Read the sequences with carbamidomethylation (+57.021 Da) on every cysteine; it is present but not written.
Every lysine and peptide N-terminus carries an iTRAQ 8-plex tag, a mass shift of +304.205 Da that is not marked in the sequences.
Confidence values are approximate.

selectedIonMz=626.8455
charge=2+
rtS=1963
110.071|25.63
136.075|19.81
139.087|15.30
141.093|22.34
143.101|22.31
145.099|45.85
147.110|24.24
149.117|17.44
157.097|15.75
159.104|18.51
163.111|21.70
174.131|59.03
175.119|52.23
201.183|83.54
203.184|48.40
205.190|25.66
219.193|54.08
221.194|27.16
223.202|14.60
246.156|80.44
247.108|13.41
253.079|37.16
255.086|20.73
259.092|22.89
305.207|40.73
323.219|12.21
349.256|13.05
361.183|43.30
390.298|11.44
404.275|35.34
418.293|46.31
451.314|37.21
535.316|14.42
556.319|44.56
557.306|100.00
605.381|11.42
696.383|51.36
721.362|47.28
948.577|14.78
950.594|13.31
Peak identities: 136.08 (Y immonium), 175.12 (y1+), 246.16 (y2+), 361.18 (y3+), 390.30 (a1+), 418.29 (b1+), 557.31 (y5+), 696.38 (b3+)
Candidate: IYDPVN[Deamidated]AR
P(correct): 90%
Calculated mass: 1251.6766 Da
Error: -0.1 ppm
Intensity explained: 31%
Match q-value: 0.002
Precursor neutral mass: 1251.676 Da
Residues whose order the peaks leave open: Y2-D3, P4-V5

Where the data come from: Origin (species): Penaeus vannamei. Cleaved with trypsin. The experiment used Q Exactive HF as its mass spectrometer.